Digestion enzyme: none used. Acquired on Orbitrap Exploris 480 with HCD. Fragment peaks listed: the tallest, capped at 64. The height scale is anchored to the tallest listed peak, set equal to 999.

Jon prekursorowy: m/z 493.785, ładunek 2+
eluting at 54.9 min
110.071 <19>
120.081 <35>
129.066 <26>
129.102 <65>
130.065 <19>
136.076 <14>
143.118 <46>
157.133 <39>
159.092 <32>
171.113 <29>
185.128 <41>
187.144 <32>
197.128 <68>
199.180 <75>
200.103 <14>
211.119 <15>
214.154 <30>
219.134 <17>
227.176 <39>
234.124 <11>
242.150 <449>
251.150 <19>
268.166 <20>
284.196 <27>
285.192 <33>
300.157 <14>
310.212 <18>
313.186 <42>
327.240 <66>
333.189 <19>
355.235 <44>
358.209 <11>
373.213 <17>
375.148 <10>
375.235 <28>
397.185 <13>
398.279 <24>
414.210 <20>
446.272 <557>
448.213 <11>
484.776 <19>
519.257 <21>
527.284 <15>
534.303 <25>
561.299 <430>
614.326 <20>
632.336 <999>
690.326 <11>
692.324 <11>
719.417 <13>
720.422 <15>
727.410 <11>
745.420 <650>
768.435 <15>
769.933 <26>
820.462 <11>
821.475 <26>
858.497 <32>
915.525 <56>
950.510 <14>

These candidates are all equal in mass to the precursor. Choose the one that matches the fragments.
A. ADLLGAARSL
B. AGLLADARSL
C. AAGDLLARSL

AGLLADARSL, listed as B. Tally of matched b and y ions: 6 for A, 13 for B and 6 for C.

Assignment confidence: very high, 99%
Assigned peaks: b2 at 129.066, internal-GL-CO at 143.118, internal-LA-CO at 157.133, internal-GL at 171.113, internal-LA at 185.128, internal-LL-CO at 199.180, a3 at 214.154, y2 at 219.134, internal-LL at 227.176, b3 at 242.150, internal-GLL at 284.196, internal-LAD at 300.157, a4 at 327.240, b4 at 355.235, y3-NH3 at 358.209, y7^2+ at 373.213, y3 at 375.235, internal-ADAR at 414.210, y4 at 446.272, parent-H2O^2+ at 484.776, y5 at 561.299, y6-H2O at 614.326, y6 at 632.336, y7-H2O at 727.410, y7 at 745.420, b8 at 768.435, y8 at 858.497, y9 at 915.525